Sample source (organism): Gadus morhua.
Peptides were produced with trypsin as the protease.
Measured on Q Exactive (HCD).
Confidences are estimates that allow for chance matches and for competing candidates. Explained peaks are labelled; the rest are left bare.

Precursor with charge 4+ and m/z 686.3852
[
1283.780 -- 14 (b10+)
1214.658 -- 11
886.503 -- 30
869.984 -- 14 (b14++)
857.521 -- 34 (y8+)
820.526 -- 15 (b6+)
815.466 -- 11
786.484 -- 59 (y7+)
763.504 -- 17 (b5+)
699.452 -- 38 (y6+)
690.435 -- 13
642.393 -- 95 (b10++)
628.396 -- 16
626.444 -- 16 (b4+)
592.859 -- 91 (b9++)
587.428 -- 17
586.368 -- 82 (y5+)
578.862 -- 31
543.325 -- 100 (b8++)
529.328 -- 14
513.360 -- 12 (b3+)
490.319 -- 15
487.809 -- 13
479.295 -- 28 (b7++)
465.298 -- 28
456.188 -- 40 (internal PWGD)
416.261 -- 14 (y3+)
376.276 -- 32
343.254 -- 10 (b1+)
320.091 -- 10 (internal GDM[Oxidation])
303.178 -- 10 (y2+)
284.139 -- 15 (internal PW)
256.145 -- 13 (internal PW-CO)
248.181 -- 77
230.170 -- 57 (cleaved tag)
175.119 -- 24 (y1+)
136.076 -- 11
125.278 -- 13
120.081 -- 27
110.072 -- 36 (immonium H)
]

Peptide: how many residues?
It contains 23 residues.

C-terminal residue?
Arginine (R)

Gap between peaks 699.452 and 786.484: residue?
The match is serine (S): gap 87.032, residue mass 87.032.

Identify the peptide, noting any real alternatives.
[TMT6plex]-IGLIHGHQVVPWGDM[Oxidation]ASLGLLQR (0.99)